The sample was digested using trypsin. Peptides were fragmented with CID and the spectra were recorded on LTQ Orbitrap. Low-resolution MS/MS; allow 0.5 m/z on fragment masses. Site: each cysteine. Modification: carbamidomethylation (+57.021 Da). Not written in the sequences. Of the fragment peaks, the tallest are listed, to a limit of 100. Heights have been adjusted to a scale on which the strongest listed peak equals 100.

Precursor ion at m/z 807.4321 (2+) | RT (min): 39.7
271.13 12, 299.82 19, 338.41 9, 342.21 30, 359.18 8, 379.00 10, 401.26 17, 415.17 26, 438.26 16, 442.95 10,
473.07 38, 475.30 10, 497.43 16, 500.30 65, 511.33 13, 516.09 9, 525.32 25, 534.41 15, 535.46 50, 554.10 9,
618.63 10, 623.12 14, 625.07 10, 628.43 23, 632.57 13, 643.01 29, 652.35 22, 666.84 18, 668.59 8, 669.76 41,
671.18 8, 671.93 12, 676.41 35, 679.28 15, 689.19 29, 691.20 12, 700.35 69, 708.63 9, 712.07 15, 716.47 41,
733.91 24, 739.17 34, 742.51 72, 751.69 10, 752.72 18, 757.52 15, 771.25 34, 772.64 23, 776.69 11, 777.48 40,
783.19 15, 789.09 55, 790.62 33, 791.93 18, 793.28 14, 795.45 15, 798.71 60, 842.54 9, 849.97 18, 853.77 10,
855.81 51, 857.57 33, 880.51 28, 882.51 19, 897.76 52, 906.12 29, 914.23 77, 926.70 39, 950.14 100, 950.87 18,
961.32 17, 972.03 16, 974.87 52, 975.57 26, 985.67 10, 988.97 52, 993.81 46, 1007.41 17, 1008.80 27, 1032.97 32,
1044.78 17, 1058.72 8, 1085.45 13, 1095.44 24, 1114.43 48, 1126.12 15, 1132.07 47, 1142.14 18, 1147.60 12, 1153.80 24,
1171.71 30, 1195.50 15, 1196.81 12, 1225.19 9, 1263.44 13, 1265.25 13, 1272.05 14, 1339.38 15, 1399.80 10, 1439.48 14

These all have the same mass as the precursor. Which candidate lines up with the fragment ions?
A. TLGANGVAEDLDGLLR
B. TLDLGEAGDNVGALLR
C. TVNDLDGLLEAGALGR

B, namely TLDLGEAGDNVGALLR.

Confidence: high, 99%
Fragment ions:
y3: 401.26
a4: 415.17
b5: 500.30
y5-H2O: 511.33
y6: 628.43
y13²⁺: 643.01
b7: 700.35
y7: 742.51
b8: 757.52
p-H2O²⁺: 798.71
y8: 857.57
y9: 914.23
y10: 985.67
b11: 1085.45
y11: 1114.43
y12: 1171.71
b13-H2O: 1195.50
y14: 1399.80